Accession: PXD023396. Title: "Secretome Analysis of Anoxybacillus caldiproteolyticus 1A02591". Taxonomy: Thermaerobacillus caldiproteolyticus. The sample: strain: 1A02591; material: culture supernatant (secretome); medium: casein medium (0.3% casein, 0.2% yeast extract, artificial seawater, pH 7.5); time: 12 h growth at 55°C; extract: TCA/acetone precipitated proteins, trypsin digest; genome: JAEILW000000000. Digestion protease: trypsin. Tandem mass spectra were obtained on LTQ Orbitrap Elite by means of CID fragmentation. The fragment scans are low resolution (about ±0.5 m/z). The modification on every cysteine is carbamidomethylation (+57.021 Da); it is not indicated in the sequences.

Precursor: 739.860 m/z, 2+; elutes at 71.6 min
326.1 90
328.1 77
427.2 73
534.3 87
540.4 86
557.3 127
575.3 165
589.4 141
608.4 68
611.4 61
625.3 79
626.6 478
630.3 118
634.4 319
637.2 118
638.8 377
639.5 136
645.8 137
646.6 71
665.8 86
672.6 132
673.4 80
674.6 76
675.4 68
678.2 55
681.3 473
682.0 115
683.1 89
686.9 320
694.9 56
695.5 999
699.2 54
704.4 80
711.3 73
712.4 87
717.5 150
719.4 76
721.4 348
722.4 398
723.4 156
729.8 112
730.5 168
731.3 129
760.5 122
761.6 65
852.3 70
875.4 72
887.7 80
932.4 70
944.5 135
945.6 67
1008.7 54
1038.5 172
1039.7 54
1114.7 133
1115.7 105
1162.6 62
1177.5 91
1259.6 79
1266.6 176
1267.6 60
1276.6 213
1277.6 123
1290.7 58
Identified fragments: [(719.4, "y7"), (875.4, "y8 +R"), (1038.5, "y9 +Y"), (1266.6, "y11 +DI"), (328.1, "b3 +LVD"), (760.5, "b6 +IYR"), (932.4, "b8 +GD"), (1162.6, "b10 +DD"), (1276.6, "b11 +N"), (638.8, "b11++"), (695.5, "b12++ +L"), (1259.6, "b11-NH3"), (761.6, "b6 isotope"), (1039.7, "y9 isotope"), (1267.6, "y11 isotope"), (1277.6, "b11 isotope")]
Match: LVDIYRGDDDNLA (99%)
Modified residues: none
Molecular formula: C63H99N17O24
Share of listed intensity explained: 30%
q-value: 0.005
Protein match: Signal recognition particle receptor FtsY (ftsY, A0A7V9Z4T6)